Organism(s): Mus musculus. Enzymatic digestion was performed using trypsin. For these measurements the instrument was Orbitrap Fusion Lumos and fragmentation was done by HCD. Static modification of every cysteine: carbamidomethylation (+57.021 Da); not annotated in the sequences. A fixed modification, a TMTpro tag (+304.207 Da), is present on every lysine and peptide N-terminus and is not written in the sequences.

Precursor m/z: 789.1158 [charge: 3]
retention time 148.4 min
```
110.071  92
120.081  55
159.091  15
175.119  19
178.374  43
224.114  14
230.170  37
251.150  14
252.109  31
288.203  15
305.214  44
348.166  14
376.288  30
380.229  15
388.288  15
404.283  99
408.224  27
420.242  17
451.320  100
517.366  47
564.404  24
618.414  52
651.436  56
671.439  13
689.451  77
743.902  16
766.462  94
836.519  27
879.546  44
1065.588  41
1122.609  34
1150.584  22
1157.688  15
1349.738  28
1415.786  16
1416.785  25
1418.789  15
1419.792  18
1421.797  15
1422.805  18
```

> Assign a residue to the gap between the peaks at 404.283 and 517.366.
The interval measures 113.083 and matches leucine or isoleucine (L/I), residue mass 113.084.

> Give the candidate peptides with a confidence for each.
VITAFNDGLNHLDSLK, very high

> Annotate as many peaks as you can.
451.32: y(1)
404.28: b(1)
766.46: y(4)
110.07: imm(H)
689.45: b(4)
651.44: y(3)
120.08: imm(F)
618.41: b(3)
517.37: b(2)
305.21: cleaved tag
879.55: y(5)
1065.59: b(7)
1122.61: b(8)
252.11: int NH
376.29: a(1)
1349.74: b(10)
836.52: b(5)
1416.79: y(10) 13C
564.40: y(2)
1415.79: y(10)
743.90: b(11)²⁺
224.11: int NH-CO
251.15: int HL
671.44: b(4)-H2O

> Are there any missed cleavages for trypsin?
The peptide contains none.

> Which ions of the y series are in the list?
y1, y2, y3, y4, y5 and y10.